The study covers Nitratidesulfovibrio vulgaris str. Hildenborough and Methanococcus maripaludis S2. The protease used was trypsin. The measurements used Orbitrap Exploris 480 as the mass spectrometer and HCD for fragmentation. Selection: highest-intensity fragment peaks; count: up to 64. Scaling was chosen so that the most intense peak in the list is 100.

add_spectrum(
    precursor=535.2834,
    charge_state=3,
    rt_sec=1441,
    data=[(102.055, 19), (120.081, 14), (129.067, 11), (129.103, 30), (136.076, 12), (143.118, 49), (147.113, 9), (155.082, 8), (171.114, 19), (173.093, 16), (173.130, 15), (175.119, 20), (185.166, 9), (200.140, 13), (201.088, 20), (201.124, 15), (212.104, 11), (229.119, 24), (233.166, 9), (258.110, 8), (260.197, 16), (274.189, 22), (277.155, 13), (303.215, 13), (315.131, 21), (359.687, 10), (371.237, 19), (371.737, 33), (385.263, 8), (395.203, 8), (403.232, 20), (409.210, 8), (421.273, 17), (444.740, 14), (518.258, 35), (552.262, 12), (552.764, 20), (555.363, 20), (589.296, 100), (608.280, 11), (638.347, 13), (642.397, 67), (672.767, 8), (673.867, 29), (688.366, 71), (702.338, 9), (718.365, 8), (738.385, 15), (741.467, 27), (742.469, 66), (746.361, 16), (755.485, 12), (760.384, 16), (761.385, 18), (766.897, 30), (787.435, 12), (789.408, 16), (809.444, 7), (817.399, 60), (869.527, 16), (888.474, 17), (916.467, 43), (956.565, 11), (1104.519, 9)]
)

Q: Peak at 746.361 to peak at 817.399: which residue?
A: The residue mass of alanine (A) is 71.037, which matches the gap of 71.038.

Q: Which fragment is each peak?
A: y(1) = 175.12 | y(2) = 274.19 | y(3) = 403.23 | y(4) = 518.26 | y(5) = 589.30 | y(6) = 688.37 | y(7) = 787.44 | y(12)^2 = 638.35 | y(13)^2 = 673.87 | y(14)^2 = 738.39 | y(15)^2 = 766.90 | b(2) = 129.07 | b(3) = 258.11 | b(8) = 746.36 | b(9) = 817.40 | b(10) = 916.47 | a(8) = 718.37 | a(9) = 789.41 | a(10) = 888.47 | int(GEAG) = 315.13 | immonium E = 102.06 | immonium F = 120.08

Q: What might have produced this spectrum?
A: AGEAGRGFAVVADEVR (confidence 99%)